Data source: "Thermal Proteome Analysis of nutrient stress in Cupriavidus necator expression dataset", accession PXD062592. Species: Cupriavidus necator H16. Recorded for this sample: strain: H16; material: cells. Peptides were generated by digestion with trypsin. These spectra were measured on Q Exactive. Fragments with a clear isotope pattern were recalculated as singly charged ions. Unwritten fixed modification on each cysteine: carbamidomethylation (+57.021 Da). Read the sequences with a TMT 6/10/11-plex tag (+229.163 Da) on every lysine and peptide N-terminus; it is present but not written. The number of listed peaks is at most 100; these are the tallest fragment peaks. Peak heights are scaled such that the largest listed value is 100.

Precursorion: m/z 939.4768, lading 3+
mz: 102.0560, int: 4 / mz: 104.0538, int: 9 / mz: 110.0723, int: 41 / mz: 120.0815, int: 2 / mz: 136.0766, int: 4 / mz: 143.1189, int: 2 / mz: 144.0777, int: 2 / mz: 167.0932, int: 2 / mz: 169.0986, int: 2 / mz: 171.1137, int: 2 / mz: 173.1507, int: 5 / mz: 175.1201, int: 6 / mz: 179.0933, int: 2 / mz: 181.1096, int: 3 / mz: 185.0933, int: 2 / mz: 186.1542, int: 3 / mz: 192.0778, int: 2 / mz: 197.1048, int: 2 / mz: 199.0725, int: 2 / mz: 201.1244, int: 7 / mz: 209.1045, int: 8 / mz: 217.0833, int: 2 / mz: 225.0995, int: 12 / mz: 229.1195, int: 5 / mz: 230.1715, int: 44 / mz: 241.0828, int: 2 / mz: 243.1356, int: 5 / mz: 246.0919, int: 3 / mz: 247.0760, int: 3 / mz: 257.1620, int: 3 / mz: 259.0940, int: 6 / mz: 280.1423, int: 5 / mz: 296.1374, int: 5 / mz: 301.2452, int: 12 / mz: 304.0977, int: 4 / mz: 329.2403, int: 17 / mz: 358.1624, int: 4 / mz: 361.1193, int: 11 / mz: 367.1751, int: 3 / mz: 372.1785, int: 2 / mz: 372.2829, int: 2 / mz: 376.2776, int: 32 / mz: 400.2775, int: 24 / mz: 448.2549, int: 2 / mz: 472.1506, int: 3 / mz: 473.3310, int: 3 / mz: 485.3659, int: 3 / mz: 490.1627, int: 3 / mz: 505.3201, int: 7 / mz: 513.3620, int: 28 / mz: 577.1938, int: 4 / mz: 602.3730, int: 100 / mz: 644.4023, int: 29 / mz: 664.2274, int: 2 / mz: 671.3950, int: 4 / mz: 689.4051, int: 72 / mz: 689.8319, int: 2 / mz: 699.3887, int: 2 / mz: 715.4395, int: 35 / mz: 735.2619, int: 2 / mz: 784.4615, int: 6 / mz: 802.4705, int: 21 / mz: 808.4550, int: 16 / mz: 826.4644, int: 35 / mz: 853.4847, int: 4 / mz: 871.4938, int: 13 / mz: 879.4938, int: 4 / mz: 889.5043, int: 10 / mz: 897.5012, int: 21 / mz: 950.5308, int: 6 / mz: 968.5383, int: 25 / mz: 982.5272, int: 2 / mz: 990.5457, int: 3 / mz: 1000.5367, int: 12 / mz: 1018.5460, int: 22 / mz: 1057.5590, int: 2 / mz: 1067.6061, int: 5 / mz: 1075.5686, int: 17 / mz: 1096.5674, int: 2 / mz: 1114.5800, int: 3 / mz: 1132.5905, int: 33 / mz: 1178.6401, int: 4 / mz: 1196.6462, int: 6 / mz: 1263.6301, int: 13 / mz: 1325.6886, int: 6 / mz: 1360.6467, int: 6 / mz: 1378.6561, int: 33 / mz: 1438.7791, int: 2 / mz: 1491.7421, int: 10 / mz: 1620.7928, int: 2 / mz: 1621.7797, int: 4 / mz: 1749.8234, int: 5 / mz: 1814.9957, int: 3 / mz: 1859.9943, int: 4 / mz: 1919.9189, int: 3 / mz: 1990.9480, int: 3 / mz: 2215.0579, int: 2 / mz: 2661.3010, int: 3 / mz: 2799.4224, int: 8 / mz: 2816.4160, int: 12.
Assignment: VALMASSEGGMDIEEVAAHSPEK, probability 99%
Formula: C114[13C]8H200N28[15N]2O41S2
Theoretical neutral mass: 2815.4138 Da
Cleavages seen: 22 of 22
Protein match: Succinate--CoA ligase [ADP-forming] subunit beta (sucC, Q0KE75)
Annotation:
ion	m/z
immonium E	102.0560
immonium M	104.0538
immonium H	110.0723
int. VA-CO	143.1189
int. VA	171.1137
int. AH-CO	181.1096
int. SP	185.0933
int. HS-CO	197.1048
int. SE-H2O	199.0725
int. DI-CO	201.1244
int. AH	209.1045
int. SE	217.0833
int. HS	225.0995
int. DI	229.1195
cleaved tag	230.1715
int. EE-H2O	241.0828
int. IE	243.1356
int. GGM	246.0919
int. MD	247.0760
int. EE	259.0940
int. AAH	280.1423
int. AHS	296.1374
a1	301.2452
int. GMD	304.0977
b1	329.2403
int. DIE	358.1624
int. GGMD	361.1193
int. AAHS	367.1751
int. IEE	372.1785
a2	372.2829
y1	376.2776
b2	400.2775
a3	485.3659
y2	505.3201
b3	513.3620
y3	602.3730
b4	644.4023
y4-H2O	671.3950
y4	689.4051
b5	715.4395
b6-H2O	784.4615
b6	802.4705
y5-H2O	808.4550
y5	826.4644
b7-H2O	871.4938
y6-H2O	879.4938
b7	889.5043
y6	897.5012
y7-H2O	950.5308
y7	968.5383
a8	990.5457
b8-H2O	1000.5367
b8	1018.5460
b9-H2O	1057.5590
y8	1067.6061
b9	1075.5686
b10-H2O	1114.5800
b10	1132.5905
y9-H2O	1178.6401
y9	1196.6462
b11	1263.6301
y10	1325.6886
b12-H2O	1360.6467
b12	1378.6561
y11	1438.7791
b13	1491.7421
b14	1620.7928
b15	1749.8234
b17	1919.9189
b20	2215.0579
parent	2816.4160